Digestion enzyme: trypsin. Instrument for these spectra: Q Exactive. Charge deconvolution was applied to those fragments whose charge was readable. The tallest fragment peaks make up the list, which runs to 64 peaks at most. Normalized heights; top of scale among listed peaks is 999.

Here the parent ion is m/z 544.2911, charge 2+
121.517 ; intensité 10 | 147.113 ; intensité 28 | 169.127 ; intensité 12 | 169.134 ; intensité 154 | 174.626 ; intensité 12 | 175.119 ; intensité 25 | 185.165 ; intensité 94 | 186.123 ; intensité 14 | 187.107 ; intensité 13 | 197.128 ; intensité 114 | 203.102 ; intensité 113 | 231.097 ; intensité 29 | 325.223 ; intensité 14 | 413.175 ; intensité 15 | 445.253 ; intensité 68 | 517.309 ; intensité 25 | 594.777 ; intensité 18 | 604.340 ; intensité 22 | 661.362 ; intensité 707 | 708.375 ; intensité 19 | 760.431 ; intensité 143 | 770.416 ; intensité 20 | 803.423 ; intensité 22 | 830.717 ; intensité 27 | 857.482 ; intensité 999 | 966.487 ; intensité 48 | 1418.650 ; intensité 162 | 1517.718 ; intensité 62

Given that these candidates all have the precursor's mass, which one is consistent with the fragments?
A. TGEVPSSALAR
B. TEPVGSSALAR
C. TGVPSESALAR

TEPVGSSALAR, option B.

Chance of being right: 0.99
Peak labels:
175.119	y1 +R
517.309	y5
604.340	y6 +S
661.362	y7 +G
760.431	y8 +V
857.482	y9 +P
231.097	b2 +TE
203.102	a2
169.134	int PV-CO
197.128	int PV